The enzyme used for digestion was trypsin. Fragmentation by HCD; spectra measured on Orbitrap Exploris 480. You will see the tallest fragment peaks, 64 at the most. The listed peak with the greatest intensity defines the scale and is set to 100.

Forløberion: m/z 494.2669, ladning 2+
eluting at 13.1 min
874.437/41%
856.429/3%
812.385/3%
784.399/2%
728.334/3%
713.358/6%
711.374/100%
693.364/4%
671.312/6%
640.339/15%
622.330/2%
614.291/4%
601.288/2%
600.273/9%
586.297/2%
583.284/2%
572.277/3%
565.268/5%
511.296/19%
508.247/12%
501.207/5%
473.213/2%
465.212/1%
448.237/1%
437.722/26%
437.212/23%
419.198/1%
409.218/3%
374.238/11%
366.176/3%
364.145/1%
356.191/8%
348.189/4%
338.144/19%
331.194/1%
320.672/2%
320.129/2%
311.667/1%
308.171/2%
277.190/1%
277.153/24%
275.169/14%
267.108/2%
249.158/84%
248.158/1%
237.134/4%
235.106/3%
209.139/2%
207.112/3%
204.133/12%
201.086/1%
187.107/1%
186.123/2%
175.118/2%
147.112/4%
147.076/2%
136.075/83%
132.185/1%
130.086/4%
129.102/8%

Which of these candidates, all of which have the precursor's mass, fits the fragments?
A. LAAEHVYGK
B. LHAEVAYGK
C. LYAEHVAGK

Option C. Matched b and y ions: 5 for A, 5 for B and 16 for C.

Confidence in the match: very strong, 99%
Assignments: 129.102 [y1-H2O], 130.086 [y1-NH3], 136.075 [immonium Y], 147.112 [y1], 186.123 [y2-H2O], 187.107 [y2-NH3], 201.086 [int AE], 204.133 [y2], 207.112 [int YA-CO], 209.139 [int HV-CO], 235.106 [int YA], 237.134 [int HV], 249.158 [a2], 267.108 [int EH], 275.169 [y3], 277.153 [b2], 308.171 [int HVA], 311.667 [y6-H2O²⁺], 320.672 [y6²⁺], 338.144 [int AEH], 348.189 [b3], 356.191 [y7²⁺], 364.145 [int YAE], 366.176 [int EHV], 374.238 [y4], 437.212 [int AEHV], 437.722 [y8²⁺], 501.207 [int YAEH], 511.296 [y5], 586.297 [a5], 614.291 [b5], 622.330 [y6-H2O], 640.339 [y6], 693.364 [y7-H2O], 711.374 [y7], 713.358 [b6], 784.399 [b7], 856.429 [y8-H2O], 874.437 [y8]